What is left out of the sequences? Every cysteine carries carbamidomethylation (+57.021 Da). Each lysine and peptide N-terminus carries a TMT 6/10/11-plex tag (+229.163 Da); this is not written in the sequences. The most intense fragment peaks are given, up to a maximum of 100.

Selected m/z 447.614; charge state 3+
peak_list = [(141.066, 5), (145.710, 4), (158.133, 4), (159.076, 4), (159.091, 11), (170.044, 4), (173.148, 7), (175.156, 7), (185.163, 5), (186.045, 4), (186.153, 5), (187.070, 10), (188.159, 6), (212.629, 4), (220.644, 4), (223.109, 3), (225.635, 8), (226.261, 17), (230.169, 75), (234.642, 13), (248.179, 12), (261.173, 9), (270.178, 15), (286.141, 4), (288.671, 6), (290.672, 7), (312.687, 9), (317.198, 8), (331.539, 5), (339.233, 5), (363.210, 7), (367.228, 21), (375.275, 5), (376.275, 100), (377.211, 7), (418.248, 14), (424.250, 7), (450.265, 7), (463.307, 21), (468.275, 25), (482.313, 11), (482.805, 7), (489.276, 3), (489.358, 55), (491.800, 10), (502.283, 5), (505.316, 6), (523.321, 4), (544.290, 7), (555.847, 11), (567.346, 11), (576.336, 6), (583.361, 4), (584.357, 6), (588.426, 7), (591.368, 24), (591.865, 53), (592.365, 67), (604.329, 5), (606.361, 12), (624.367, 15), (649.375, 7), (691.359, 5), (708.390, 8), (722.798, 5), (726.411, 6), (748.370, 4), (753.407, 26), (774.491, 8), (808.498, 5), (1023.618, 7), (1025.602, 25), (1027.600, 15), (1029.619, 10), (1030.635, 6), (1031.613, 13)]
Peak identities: 225.635 b2-H2O 2+, 230.169 cleaved tag, 234.642 b2 2+, 286.141 internal VGE, 312.687 b4 2+, 339.233 a1, 367.228 b1, 376.275 y1, 377.211 b5 2+, 450.265 b2-H2O, 468.275 b2, 489.358 y2, 567.346 b3, 588.426 y3, 606.361 b4-H2O, 624.367 b4, 753.407 b5, 774.491 y5
Peptide: HTVGEVIK (very strong, 99%)
Mods: only the fixed ones
Elemental formula: C55[13C]8H107N13[15N]2O16
Calculated monoisotopic mass: 1339.8229 Da
Matched intensity: 42%
Bond coverage: 7 of 7
Source protein: Serine/threonine-protein kinase Nek1 (NEK1, Q96PY6)

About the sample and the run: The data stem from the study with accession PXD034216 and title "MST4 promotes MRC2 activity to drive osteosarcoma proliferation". Sampled organism(s): Homo sapiens. Recorded for this sample: strain: SaOS-2; material: osteosarcoma cells; tmt mix: MST4 overexpression and empty vector control, three replicates each. Protease used: trypsin. For these measurements the instrument was Orbitrap Fusion and fragmentation was done by HCD.